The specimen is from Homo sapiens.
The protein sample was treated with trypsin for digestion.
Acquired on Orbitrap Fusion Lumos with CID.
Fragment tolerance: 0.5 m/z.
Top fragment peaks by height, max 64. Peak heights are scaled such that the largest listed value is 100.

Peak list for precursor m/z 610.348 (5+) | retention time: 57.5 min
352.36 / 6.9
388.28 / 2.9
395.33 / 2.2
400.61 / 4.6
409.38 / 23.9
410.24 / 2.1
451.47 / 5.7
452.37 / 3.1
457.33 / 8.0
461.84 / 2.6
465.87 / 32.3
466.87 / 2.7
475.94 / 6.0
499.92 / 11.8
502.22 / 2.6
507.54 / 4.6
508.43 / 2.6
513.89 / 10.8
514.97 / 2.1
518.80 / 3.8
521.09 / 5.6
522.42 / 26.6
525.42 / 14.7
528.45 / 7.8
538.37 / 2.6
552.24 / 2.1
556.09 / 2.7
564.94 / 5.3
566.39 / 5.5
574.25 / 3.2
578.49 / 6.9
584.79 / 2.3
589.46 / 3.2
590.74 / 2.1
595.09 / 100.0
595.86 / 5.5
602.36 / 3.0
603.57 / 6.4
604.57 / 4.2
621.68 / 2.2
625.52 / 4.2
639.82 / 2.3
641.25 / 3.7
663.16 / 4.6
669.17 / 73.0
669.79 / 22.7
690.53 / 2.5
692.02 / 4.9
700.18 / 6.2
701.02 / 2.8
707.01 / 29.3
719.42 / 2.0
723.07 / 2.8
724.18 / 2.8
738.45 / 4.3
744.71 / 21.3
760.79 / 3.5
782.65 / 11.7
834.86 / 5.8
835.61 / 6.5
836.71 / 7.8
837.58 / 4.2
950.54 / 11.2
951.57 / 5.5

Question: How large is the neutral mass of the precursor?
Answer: By the relation M = (m/z − 1.00728) × 5, M is 3046.704 Da.

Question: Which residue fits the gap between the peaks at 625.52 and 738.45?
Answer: The gap amounts to 112.93; the matching residue is leucine or isoleucine (L/I) at residue mass 113.08.

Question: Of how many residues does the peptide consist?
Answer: It contains 19 residues.

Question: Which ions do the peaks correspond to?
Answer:
* 409.38 = b4++
* 465.87 = b5++
* 522.42 = b6++
* 566.39 = b2
* 625.52 = y3
* 669.17 = y13+++
* 707.01 = y14+++
* 738.45 = y4
* 744.71 = y15+++
* 782.65 = y16+++
* 950.54 = y6
* 951.57 = y6 isotope

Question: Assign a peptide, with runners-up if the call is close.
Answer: [TMTpro]-FNHNLLPSETAHK[TMTpro]PDLSSK[TMTpro] (high)

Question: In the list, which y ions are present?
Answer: y3, y4, y6, y13, y14, y15 and y16.